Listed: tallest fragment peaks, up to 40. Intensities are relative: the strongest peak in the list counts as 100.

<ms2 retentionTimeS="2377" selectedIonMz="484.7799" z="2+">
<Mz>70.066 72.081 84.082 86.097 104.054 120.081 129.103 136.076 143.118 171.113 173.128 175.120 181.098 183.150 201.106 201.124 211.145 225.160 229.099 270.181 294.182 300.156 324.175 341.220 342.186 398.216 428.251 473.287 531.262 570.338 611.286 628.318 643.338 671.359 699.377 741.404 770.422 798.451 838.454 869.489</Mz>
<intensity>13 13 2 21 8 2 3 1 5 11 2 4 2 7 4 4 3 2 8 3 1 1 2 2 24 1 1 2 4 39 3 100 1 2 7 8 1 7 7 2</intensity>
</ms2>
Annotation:
175.120 y1
473.287 y5
570.338 y6
699.377 y7
798.451 y8
869.489 y9
171.113 b2
270.181 b3
143.118 a2
300.156 internal-AVE
70.066 imm. P
72.081 imm. V
Candidates:
* VAVEPGAAVR - 0.99
PTMs: none
Chemical formula: C42H73N13O13
Precursor mass error: +0.2 ppm
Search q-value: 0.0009
Species: Homo sapiens
Observed mass: 967.545 Da
Order not fixed by the main ion series: G6-V9

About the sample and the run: This sample is of Homo sapiens origin. Data were acquired on peptides that had not been treated with a protease. Recorded on orbitrap.